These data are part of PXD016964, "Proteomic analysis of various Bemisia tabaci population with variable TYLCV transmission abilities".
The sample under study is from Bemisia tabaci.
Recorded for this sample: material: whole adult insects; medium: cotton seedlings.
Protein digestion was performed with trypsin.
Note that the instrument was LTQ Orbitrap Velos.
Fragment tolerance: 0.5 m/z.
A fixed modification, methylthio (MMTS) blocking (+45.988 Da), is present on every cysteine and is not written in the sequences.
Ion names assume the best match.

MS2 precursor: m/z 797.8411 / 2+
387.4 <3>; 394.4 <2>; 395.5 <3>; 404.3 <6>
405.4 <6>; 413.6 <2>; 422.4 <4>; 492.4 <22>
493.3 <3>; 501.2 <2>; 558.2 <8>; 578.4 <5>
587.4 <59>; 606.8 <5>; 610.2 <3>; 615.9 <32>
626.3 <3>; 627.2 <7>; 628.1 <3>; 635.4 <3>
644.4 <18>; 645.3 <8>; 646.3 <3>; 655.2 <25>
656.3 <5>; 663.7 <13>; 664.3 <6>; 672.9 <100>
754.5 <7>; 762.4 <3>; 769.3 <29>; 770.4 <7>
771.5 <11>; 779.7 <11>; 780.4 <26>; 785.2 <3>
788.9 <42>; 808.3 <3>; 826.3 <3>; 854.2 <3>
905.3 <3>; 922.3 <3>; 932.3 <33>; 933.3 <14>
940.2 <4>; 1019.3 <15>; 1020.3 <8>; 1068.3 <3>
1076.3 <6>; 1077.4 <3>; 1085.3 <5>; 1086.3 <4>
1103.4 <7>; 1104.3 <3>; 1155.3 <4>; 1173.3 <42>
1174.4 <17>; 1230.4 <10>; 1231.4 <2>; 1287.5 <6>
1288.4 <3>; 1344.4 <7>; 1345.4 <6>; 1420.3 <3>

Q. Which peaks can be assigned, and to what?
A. 492.4 [y4], 655.2 [y5 +Y], 769.3 [y6 +N], 932.3 [y7 +Y], 1019.3 [y8 +S], 1076.3 [y9 +G], 1173.3 [y10 +P], 587.4 [y10(2+)], 1230.4 [y11 +G], 615.9 [y11(2+)], 1287.5 [y12 +G], 644.4 [y12(2+)], 1344.4 [y13 +G], 672.9 [y13(2+)], 826.3 [b9], 940.2 [b10 +N], 1103.4 [b11 +Y], 1420.3 [b14 +STE], 1155.3 [y10-H2O], 663.7 [y13-H2O(2+)], 558.2 [b7-H2O], 808.3 [b9-H2O], 922.3 [b10-H2O], 1085.3 [b11-H2O], 788.9 [precursor-H2O(2+)], 493.3 [y4 isotope], 656.3 [y5 isotope], 770.4 [y6 isotope], 933.3 [y7 isotope], 1020.3 [y8 isotope], 1077.4 [y9 isotope], 1104.3 [b11 isotope], 1174.4 [y10 isotope], 1231.4 [y11 isotope], 1288.4 [y12 isotope], 1345.4 [y13 isotope]

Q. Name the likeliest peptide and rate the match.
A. SYGGGPGSYNYSTER
Probability correct: 99%
Close rivals: none found

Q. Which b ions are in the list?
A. b9, b10, b11 and b14.

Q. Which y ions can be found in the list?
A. y4, y5, y6, y7, y8, y9, y10, y11, y12 and y13.

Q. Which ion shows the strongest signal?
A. That peak, m/z 672.9, is y13(2+): the last 13 residues (GGGPGSYNYSTER), charge 2+.

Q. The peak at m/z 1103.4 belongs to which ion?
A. m/z 1103.4, ion b11, the first 11 residues (SYGGGPGSYNY), charge 1+.